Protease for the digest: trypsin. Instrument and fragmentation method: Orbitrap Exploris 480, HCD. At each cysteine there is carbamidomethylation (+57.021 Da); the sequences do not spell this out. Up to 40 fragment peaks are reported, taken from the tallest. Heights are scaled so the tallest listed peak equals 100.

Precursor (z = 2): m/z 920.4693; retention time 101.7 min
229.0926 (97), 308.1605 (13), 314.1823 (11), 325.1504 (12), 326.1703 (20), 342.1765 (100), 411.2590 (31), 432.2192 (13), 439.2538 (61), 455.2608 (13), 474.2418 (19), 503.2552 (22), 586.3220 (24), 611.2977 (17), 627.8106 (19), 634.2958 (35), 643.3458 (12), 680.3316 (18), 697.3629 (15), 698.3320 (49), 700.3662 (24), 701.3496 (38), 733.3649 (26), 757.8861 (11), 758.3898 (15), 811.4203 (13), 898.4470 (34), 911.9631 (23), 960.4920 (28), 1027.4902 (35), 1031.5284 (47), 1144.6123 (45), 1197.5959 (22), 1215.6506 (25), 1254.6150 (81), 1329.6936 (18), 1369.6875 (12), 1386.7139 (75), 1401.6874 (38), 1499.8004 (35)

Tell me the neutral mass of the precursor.
By the relation M = (m/z − 1.00728) × 2, M is 1838.924 Da.

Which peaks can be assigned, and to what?
m/z 474.2418: y4
m/z 611.2977: y5
m/z 698.3320: y6
m/z 811.4203: y7
m/z 898.4470: y8
m/z 1027.4902: y9
m/z 1197.5959: y11
m/z 1254.6150: y12
m/z 627.8106: y12^2
m/z 1401.6874: y13
m/z 701.3496: y13^2
m/z 757.8861: y14^2
m/z 326.1703: b3
m/z 439.2538: b4
m/z 586.3220: b5
m/z 643.3458: b6
m/z 700.3662: b7
m/z 308.1605: b3-H2O
m/z 411.2590: a4
m/z 911.9631: precursor-NH3^2
m/z 758.3898: y14^2 M+1

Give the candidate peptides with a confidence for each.
[Gln->pyro-Glu]-QTLLFGGLESISHNANR
Probability correct: 99%
Runners-up: none
Likely also present: NNLLGNALANIVMANGNK (2+), giving b2 229.0926, b3 342.1765, y4 432.2192, b4 455.2608, y5 503.2552, y6 634.2958, b7 697.3629, y7 733.3649, y9 960.4920, y10 1031.5284, y11 1144.6123, y12 1215.6506, y13 1329.6936, y14 1386.7139, y15 1499.8004